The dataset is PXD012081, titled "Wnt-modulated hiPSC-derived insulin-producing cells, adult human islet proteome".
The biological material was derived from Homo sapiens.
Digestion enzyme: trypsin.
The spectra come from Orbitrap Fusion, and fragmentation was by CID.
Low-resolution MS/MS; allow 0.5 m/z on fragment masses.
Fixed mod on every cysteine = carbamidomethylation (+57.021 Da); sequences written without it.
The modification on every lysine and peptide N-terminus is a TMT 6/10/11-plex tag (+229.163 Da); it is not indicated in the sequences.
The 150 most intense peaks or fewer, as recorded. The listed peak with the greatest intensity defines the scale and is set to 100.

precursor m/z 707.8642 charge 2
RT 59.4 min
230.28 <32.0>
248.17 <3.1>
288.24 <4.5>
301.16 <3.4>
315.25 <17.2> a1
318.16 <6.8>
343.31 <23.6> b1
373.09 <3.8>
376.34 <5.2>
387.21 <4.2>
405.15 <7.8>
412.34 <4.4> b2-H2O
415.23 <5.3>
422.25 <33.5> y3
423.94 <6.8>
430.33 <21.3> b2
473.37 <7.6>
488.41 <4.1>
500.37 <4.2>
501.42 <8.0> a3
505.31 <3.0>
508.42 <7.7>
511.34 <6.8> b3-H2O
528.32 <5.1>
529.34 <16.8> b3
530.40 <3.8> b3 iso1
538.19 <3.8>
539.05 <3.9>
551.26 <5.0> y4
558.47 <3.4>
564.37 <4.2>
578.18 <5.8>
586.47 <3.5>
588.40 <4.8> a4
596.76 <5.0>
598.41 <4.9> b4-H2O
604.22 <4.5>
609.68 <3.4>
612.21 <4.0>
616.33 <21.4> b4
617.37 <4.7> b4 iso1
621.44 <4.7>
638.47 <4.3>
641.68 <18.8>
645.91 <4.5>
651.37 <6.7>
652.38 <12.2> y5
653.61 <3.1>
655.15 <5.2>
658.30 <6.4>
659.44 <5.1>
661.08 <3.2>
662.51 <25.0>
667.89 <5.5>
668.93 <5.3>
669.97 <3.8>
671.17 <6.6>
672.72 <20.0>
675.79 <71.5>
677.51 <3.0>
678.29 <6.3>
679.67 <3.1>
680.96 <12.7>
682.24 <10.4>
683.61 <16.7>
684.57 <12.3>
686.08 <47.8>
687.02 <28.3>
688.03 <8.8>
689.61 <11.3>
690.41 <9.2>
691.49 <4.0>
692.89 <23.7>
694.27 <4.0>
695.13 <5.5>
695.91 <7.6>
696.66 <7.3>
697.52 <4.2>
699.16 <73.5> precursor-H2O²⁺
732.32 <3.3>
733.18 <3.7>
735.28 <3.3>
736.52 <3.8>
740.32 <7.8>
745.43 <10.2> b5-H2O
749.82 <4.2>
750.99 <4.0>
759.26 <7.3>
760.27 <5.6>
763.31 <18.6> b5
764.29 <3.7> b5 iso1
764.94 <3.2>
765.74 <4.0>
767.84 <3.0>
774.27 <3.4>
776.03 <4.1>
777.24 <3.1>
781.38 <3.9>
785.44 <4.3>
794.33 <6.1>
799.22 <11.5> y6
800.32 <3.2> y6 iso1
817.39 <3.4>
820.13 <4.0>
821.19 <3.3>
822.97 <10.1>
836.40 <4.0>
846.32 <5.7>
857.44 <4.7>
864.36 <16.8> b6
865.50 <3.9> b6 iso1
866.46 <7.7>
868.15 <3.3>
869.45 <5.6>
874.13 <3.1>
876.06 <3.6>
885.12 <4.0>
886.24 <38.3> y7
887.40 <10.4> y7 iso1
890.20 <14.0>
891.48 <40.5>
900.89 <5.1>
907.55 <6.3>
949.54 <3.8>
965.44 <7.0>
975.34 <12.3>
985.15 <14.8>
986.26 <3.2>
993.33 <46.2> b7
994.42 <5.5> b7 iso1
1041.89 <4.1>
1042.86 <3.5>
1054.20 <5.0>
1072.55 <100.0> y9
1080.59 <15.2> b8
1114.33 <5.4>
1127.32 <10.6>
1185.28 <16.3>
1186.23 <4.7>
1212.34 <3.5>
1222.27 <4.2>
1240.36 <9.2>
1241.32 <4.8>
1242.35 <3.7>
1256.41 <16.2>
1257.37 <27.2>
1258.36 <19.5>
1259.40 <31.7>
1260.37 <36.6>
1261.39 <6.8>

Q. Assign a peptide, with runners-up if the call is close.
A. ISVSFTESCR, 0.99

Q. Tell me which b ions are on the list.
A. b1, b2, b3, b4, b5, b6, b7 and b8.

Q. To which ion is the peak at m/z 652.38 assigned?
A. m/z 652.38 is identified as y5, representing the last 5 residues (TESCR), charge 1+.